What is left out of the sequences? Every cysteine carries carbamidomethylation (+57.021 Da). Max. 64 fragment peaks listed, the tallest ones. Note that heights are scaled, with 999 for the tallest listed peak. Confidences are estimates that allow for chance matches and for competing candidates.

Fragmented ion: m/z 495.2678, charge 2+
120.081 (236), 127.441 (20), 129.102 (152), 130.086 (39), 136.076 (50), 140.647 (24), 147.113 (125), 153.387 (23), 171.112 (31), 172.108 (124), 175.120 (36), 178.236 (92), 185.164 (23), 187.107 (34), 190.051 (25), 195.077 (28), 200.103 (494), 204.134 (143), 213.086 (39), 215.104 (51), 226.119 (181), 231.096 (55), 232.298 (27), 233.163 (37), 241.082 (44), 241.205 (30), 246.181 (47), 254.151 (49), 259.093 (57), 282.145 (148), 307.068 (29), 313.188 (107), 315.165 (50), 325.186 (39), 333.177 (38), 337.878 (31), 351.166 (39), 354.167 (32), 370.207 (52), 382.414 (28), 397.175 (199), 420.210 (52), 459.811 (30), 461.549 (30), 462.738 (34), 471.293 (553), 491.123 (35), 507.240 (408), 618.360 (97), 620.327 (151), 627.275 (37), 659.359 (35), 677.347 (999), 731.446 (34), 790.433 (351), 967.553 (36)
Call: (+43.01)-GVLGISSEGK (good, 85%)
Formula: C41H72N12O16; Mass error: +2.1 ppm; Intensity explained: 56%; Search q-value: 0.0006; Neutral mass: 988.521 Da; Order not shown by the fragments: G1-V2
Assigned peaks:
  129.102 y1-H2O
  130.086 y1-NH3
  147.113 y1
  171.112 int. LG
  172.108 a2
  187.107 y2-NH3
  200.103 b2
  204.134 y2
  313.188 b3
  315.165 y3-H2O
  333.177 y3
  370.207 b4
  420.210 y4
  507.240 y5
  620.327 y6
  677.347 y7
  790.433 y8

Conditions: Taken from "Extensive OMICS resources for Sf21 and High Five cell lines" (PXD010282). Species listed for the study: Spodoptera frugiperda and Trichoplusia ni. The sample: strain: High Five; material: cells; extract: tryptic peptides, high pH reversed-phase prefractionated; method: MaxQuant Andromeda peak list, HCD FTMS. The peptides come from proteins digested with trypsin. Processing: isotope clusters collapsed and converted to charge 1; other peaks left as measured.